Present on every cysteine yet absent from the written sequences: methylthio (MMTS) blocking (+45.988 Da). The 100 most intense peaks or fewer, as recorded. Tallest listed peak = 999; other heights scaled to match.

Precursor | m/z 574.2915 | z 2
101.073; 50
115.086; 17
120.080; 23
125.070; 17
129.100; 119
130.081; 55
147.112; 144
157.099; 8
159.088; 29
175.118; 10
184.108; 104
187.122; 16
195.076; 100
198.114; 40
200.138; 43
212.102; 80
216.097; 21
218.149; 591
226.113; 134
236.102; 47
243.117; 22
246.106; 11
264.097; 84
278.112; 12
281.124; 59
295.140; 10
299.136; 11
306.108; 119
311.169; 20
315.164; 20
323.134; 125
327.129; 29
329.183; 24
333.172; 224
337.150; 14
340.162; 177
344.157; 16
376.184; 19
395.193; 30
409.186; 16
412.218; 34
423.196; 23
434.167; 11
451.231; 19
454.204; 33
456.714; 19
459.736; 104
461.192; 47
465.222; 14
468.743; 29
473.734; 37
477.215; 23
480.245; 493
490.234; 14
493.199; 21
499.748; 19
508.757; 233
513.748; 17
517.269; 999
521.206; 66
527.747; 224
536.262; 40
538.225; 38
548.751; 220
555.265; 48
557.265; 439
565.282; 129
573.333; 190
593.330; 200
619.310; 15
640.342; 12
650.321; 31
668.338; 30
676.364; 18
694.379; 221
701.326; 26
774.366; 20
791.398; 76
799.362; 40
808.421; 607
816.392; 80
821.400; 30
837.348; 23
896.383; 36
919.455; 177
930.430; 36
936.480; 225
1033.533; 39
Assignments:
y(1) +K 147.112
y(2) +A 218.149
y(3) +D 333.172
y(4) +F 480.245
y(5) +I 593.330
y(6) +T 694.379
y(7) +N 808.421
y(8) +Q 936.480
y(8) 2+ 468.743
y(9) +P 1033.533
y(9) 2+ 517.269
b(2) +NP 212.102
b(3) +Q 340.162
b(4) +N 454.204
b(6) +TI 668.338
b(8) +FD 930.430
y(2)-H2O 200.138
y(3)-H2O 315.164
y(6)-H2O 676.364
y(7)-NH3 791.398
y(8)-NH3 919.455
y(8)-H2O 2+ 459.736
y(9)-NH3 2+ 508.757
b(2)-NH3 195.076
b(3)-NH3 323.134
b(5)-NH3 538.225
b(6)-H2O 650.321
a(2) 184.108
a(6) 640.342
p-H2O 2+ 565.282
int. NT 216.097
int. NTI-H2O 311.169
int. NTI 329.183
int. QNT 344.157
int. IFD 376.184
immonium F 120.080
Possible identities:
- NPQNTIFDAK (99%)
Mass error: +1.3 ppm
Backbone bonds with an ion: 9 of 9
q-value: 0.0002
Order not fixed by the main ion series: none

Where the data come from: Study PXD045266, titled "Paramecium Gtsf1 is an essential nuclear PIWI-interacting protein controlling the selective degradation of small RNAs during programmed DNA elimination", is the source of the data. Sample: Paramecium triaurelia. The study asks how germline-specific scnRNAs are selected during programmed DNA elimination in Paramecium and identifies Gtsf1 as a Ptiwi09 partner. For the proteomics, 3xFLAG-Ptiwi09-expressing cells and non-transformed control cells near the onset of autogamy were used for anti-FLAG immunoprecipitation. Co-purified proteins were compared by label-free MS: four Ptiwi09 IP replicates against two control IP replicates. Protease used: trypsin. The instrument in this experiment was LTQ Orbitrap Elite.